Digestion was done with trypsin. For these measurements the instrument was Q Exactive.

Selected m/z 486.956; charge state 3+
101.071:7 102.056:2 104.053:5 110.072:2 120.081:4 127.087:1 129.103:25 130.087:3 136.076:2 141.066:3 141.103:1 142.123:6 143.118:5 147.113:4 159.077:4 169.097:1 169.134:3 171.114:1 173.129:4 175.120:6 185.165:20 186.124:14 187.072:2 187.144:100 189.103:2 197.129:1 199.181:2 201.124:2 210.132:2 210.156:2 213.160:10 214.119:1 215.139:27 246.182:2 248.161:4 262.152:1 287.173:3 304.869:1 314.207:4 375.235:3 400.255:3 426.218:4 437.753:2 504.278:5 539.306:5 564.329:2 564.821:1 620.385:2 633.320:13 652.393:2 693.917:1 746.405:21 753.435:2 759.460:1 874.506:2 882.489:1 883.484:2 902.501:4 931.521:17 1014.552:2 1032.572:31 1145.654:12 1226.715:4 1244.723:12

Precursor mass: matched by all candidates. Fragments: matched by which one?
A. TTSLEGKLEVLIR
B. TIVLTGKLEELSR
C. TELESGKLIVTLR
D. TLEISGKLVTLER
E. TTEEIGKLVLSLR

Answer: B
The counts of b and y ions that match are 1 for A, 14 for B, 1 for C, 3 for D and 2 for E.

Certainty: confident
Peak labels: 102.056 = imm. E | 141.066 = internal-TG-H2O | 159.077 = internal-TG | 173.129 = internal-LS-CO | 175.120 = y1 | 185.165 = internal-IV-CO | 186.124 = internal-GK | 187.144 = a2 | 197.129 = b2-H2O | 201.124 = internal-LS | 213.160 = internal-IV | 215.139 = b2 | 262.152 = y2 | 287.173 = internal-TGK | 314.207 = b3 | 375.235 = y3 | 400.255 = internal-LTGK | 437.753 = y7++ | 504.278 = y4 | 564.329 = y10-H2O++ | 564.821 = y10-NH3++ | 633.320 = y5 | 746.405 = y6 | 874.506 = y7 | 931.521 = y8 | 1014.552 = y9-H2O | 1032.572 = y9 | 1145.654 = y10 | 1226.715 = y11-H2O | 1244.723 = y11